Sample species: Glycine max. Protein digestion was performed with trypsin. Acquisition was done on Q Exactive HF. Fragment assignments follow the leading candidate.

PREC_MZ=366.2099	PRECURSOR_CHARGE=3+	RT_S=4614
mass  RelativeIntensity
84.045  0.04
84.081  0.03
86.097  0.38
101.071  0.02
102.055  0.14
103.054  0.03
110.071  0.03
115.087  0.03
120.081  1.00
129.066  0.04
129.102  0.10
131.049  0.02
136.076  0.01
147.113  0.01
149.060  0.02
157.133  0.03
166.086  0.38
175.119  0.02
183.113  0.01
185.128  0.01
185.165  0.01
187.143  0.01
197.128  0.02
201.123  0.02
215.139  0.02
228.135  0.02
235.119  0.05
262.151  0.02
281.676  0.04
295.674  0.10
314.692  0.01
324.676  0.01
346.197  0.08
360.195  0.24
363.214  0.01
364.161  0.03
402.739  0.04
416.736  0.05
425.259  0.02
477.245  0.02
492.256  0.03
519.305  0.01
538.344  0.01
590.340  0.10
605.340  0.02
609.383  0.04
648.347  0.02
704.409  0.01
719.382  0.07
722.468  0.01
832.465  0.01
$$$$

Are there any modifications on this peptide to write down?
Modifications to report: none.

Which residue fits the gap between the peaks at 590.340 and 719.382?
A residue mass of 129.043, that of glutamate (E), matches the observed gap of 129.042.

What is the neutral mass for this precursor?
Neutral mass = 3 × (m/z − 1.00728) = 1095.608 Da.

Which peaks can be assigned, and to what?
y1 +F at 166.086, b2 +AG at 129.066, b3 +V at 228.135, b6 +KPH at 590.340, b6(2+) at 295.674, b7 +E at 719.382, b7(2+) at 360.195, b8 +L at 832.465, b8(2+) at 416.736, a2 at 101.071, PH internal at 235.119, KPH internal at 363.214, PHE internal at 364.161, PHEL internal at 477.245, KPHE internal at 492.256, imm(E-18) at 84.045, imm(K-17) at 84.081, imm(L/I) at 86.097, imm(E) at 102.055, imm(H) at 110.071, imm(F) at 120.081

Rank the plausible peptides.
1) AGVKPHELVF (confidence 99%)

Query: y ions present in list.
y1.

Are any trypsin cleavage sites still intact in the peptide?
No site was missed.